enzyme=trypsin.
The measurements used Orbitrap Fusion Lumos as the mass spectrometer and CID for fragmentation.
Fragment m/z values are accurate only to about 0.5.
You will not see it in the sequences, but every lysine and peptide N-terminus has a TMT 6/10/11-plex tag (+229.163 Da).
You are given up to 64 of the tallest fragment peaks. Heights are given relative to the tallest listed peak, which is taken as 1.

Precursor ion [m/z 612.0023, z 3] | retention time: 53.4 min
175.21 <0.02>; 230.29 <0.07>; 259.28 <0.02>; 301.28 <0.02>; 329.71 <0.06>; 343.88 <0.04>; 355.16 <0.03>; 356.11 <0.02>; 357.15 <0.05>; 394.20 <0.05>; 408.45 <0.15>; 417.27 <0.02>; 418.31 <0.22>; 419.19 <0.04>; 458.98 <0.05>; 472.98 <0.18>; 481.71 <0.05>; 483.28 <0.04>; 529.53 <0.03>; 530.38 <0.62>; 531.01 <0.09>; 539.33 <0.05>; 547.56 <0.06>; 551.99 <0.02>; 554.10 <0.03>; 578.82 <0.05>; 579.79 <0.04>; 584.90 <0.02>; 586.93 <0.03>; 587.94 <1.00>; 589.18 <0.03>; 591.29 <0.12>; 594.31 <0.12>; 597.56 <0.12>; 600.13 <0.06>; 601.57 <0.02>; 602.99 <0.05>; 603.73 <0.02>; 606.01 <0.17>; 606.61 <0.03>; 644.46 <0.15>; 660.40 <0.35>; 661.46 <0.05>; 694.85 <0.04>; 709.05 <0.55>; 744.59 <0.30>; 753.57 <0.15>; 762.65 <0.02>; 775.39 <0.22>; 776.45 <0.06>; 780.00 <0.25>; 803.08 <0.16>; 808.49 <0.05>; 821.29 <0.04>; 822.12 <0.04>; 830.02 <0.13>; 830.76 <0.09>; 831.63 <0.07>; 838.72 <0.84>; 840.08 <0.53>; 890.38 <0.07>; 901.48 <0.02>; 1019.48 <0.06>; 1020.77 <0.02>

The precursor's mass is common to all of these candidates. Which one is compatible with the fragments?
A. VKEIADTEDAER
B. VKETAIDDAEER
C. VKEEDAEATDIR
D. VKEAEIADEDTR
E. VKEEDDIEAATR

E, namely VKEEDDIEAATR. b and y ions matched in the spectrum: 8 for A, 8 for B, 11 for C, 9 for D and 19 for E.

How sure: 0.99
Matched peaks: b(6)^2 at 587.94, b(5)^2 at 530.38, b(8)^2 at 709.05, y(6) at 660.40, b(9)^2 at 744.59, b(10)^2 at 780.00, y(7) at 775.39, y(4) at 418.31, b(4)^2 at 472.98, parent-H2O^3 at 606.01, b(7)^2 at 644.46, b(3)^2 at 408.45, y(11)^2 at 753.57, b(11)^2 at 830.76, y(8) at 890.38, y(7) isotope at 776.45, y(9) at 1019.48, y(6) isotope at 661.46, b(2)^2 at 343.88, y(4) isotope at 419.19, y(1) at 175.21